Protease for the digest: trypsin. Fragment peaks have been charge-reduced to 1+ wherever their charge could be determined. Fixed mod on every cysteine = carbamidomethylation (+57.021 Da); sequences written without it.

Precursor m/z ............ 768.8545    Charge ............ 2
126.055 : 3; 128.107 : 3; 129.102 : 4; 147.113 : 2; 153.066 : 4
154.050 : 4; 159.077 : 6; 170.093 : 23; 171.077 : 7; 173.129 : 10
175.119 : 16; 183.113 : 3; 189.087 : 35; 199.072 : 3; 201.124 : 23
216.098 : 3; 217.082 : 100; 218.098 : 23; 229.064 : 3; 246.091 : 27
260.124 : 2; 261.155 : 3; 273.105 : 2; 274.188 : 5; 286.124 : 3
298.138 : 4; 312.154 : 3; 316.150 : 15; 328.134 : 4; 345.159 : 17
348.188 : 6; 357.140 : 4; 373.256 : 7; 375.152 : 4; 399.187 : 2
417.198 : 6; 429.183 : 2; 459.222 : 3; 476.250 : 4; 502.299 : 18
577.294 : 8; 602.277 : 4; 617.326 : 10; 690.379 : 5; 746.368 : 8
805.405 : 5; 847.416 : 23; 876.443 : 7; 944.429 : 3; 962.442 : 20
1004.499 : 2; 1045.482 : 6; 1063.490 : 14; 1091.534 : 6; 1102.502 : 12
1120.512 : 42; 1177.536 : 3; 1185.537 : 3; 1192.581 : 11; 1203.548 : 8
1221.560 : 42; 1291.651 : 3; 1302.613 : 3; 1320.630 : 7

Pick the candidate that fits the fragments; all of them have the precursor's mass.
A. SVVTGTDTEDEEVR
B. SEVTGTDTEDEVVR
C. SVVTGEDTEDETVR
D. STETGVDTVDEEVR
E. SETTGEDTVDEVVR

(B)

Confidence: 99%
Fragment matches: {"TG internal": 159.08, "VT-CO internal": 173.13, "y1+": 175.12, "VT-H2O internal": 183.11, "a2+": 189.09, "b2-H2O+": 199.07, "VT internal": 201.12, "b2+": 217.08, "TGT internal": 260.12, "y2+": 274.19, "b3-H2O+": 298.14, "b3+": 316.15, "y3+": 373.26, "TGTD internal": 375.15, "b4-H2O+": 399.19, "b4+": 417.20, "y4+": 502.30, "y11-H2O++": 602.28, "y5+": 617.33, "y6+": 746.37, "y7+": 847.42, "y8-H2O+": 944.43, "y8+": 962.44, "y9-H2O+": 1045.48, "y9+": 1063.49, "y10-H2O+": 1102.50, "y10+": 1120.51, "y11-H2O+": 1203.55, "y11+": 1221.56, "y12-H2O+": 1302.61, "y12+": 1320.63}